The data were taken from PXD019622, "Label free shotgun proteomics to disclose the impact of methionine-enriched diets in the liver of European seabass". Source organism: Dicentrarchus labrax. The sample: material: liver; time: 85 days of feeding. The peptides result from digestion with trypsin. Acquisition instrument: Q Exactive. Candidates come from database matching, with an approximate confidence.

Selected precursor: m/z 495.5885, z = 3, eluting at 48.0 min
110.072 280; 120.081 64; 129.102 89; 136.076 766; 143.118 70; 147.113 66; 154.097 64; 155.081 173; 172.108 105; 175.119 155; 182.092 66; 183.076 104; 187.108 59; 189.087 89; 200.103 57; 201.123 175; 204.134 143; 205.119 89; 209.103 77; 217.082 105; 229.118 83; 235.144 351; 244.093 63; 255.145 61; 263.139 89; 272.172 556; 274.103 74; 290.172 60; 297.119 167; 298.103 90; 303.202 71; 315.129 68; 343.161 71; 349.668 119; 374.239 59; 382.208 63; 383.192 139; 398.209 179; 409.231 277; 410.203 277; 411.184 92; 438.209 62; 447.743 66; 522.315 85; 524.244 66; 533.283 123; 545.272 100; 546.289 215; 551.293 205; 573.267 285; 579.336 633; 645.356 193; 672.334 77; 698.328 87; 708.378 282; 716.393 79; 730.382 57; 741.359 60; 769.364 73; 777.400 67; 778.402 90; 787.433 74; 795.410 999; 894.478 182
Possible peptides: {"QADLYVSEGLHPR": "99%"}
Modifications: none | Species: Dicentrarchus labrax | Residues whose order the peaks leave open: Q1-A2, L4-Y5
Fragment matches: 795.410 is y(7)+; 136.076 is imm(Y); 579.336 is y(5)+; 272.172 is y(2)+; 235.144 is int(YV-CO); 573.267 is b(5)-H2O+; 708.378 is y(6)+; 110.072 is imm(H); 409.231 is y(3)+; 410.203 is b(4)-H2O+; 894.478 is y(8)+; 398.209 is y(7)++; 201.123 is int(DL-CO); 297.119 is b(3)-H2O+; 175.119 is y(1)+; 172.108 is a(2)+; 217.082 is int(SE); 183.076 is b(2)-NH3+; 411.184 is b(4)-NH3+; 298.103 is b(3)-NH3+; 263.139 is int(YV); 205.119 is y(3)++; 189.087 is int(SE-CO); 522.315 is y(4)+; 229.118 is int(DL); 672.334 is b(6)-H2O+; 274.103 is int(SEG); 315.129 is b(3)+; 777.400 is y(7)-H2O+; 447.743 is y(8)++; 182.092 is b(2)-H2O+; 255.145 is y(2)-NH3+; 290.172 is y(5)++; 187.108 is int(VS); 200.103 is b(2)+